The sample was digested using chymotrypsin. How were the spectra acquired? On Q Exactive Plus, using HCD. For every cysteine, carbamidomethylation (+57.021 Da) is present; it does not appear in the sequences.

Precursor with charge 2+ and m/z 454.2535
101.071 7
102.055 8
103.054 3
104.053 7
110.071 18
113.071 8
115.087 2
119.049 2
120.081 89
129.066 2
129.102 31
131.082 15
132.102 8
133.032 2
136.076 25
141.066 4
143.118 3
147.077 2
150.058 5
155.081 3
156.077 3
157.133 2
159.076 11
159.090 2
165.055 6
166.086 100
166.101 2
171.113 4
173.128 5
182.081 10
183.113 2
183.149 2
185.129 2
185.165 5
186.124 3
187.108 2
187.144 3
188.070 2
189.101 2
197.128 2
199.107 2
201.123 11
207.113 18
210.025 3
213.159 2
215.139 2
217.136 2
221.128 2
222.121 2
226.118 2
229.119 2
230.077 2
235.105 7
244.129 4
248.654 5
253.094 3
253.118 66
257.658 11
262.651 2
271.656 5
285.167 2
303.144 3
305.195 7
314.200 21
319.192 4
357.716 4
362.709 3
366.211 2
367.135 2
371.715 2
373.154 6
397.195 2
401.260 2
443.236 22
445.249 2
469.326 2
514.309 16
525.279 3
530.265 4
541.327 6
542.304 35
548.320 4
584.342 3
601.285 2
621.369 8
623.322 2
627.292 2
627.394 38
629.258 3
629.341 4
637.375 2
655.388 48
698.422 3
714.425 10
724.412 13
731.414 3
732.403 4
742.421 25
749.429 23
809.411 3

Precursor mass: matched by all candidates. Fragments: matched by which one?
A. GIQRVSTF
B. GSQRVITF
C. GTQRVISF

Which one? C, GTQRVISF. b and y ions that find a matching peak: 4 for A, 3 for B and 12 for C.

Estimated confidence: 98%
Identified fragments: Q immonium 101.071 | F immonium 120.081 | a_2 131.082 | b_2-H2O 141.066 | b_2 159.076 | y_1 166.086 | internal-IS-CO 173.128 | internal-IS-H2O 183.113 | internal-VI-CO 185.165 | internal-IS 201.123 | internal-VI 213.159 | b_4²⁺ 222.121 | y_2-H2O 235.105 | y_2 253.118 | b_5-H2O²⁺ 262.651 | b_5²⁺ 271.656 | internal-QR 285.167 | b_6-H2O²⁺ 319.192 | b_7-H2O²⁺ 362.709 | y_6-H2O²⁺ 366.211 | b_7²⁺ 371.715 | b_4 443.236 | p-H2O²⁺ 445.249 | a_5 514.309 | b_5-NH3 525.279 | b_5 542.304 | y_5 621.369 | a_6 627.394 | b_6-H2O 637.375 | b_6 655.388 | a_7 714.425 | b_7-H2O 724.412 | y_6-H2O 731.414 | y_6-NH3 732.403 | b_7 742.421 | y_6 749.429